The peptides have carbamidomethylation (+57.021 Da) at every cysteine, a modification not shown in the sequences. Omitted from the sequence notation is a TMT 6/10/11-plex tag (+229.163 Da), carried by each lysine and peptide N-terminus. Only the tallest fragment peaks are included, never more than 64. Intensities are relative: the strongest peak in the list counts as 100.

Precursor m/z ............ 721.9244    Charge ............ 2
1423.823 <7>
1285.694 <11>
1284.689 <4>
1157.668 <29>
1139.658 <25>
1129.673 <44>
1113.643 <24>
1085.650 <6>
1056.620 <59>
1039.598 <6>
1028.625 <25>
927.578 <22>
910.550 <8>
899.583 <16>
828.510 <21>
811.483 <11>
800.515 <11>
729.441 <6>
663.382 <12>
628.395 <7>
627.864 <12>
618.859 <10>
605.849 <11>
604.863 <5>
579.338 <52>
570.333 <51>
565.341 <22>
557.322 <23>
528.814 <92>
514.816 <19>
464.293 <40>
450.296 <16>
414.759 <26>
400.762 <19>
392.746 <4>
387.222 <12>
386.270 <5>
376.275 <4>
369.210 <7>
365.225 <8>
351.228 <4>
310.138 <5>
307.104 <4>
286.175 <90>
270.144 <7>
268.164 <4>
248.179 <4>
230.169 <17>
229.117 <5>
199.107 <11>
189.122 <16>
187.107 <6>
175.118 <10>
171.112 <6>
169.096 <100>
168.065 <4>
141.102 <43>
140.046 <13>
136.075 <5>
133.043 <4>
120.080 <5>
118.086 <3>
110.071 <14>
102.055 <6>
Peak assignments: 118.086: y1+ +V | 189.122: y2+ +A | 286.175: y3+ +P | 387.222: y4+ +T | 386.270: b1+ +R | 628.395: b3+ +LE | 729.441: b4+ +T | 828.510: b5+ +V | 414.759: b5++ | 927.578: b6+ +V | 464.293: b6++ | 1056.620: b7+ +E | 528.814: b7++ | 1157.668: b8+ +T | 579.338: b8++ | 627.864: b9++ +P | 663.382: b10++ +A | 171.112: y2-H2O+ | 268.164: y3-H2O+ | 369.210: y4-H2O+ | 811.483: b5-NH3+ | 910.550: b6-NH3+ | 1039.598: b7-NH3+ | 1139.658: b8-H2O+ | 570.333: b8-H2O++ | 618.859: b9-H2O++ | 800.515: a5+ | 899.583: a6+ | 1028.625: a7+ | 1129.673: a8+ | 141.102: int(PA-CO) | 169.096: int(PA) | 199.107: int(TP) | 229.117: int(VE) | 270.144: int(TPA) | 102.055: immonium E | 230.169: tag ion
First choice: RLETVVETPAV [99%]
Mods: only the fixed ones
Theoretical neutral mass: 1441.8343 Da
Share of listed intensity explained: 78%
Backbone bonds with an ion: 9 of 10
Source protein: Ubiquitin carboxyl-terminal hydrolase (NEMVEDRAFT_v1g189407, A7SFZ8)
Location: 464-474
Organism: Nematostella vectensis

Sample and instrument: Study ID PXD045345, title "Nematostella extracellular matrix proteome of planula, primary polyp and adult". Sample: Nematostella vectensis. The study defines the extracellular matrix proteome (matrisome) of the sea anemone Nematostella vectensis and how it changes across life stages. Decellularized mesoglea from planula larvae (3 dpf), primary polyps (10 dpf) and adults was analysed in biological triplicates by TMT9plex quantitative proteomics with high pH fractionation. Experimental condition: material: decellularized mesoglea (extracellular matrix). Protein digestion was performed with trypsin. Instrument used: Q Exactive.